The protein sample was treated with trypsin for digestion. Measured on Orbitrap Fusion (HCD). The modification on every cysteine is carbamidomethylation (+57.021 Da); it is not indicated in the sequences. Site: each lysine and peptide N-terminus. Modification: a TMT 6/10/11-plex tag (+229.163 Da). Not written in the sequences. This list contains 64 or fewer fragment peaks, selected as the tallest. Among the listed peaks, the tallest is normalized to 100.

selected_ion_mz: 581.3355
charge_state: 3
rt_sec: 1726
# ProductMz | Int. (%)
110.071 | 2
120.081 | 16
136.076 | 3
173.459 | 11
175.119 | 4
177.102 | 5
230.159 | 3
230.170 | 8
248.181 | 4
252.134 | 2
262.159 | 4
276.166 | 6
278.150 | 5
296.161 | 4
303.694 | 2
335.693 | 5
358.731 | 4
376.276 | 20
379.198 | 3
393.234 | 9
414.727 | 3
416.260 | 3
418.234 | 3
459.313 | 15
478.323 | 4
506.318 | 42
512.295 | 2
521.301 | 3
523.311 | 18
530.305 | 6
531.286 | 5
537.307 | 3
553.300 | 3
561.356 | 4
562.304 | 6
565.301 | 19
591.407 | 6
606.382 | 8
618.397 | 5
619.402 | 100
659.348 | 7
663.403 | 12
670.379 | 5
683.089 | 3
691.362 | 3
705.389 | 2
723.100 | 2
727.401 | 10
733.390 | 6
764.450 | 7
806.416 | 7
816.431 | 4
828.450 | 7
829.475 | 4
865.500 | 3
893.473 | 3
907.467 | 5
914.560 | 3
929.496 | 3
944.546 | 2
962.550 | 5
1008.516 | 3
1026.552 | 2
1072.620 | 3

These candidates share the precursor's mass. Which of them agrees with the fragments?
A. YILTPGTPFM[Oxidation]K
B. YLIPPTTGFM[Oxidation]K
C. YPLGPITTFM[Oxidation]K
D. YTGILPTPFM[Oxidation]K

Answer: B
Matched ions (b and y): 10 for A, 16 for B, 7 for C and 7 for D.

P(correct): 99%
Peaks accounted for:
mz,ion
120.081,F immonium
136.076,Y immonium
230.159,y2-CH4SO^2
230.170,whole tag
262.159,y2^2
278.150,PPT-H2O internal
296.161,PPT internal
303.694,y3-CH4SO^2
335.693,y3^2
376.276,y1
393.234,b1
414.727,y5^2
459.313,y2-CH4SO
478.323,a2
506.318,b2
523.311,y2
530.305,y8-CH4SO^2
553.300,y8-H2O^2
562.304,y8^2
591.407,a3
606.382,y3-CH4SO
619.402,b3
663.403,y4-CH4SO
670.379,y3
727.401,y4
764.450,y5-CH4SO
828.450,y5
865.500,y6-CH4SO
914.560,b6
929.496,y6
962.550,y7-CH4SO
1026.552,y7
1072.620,b8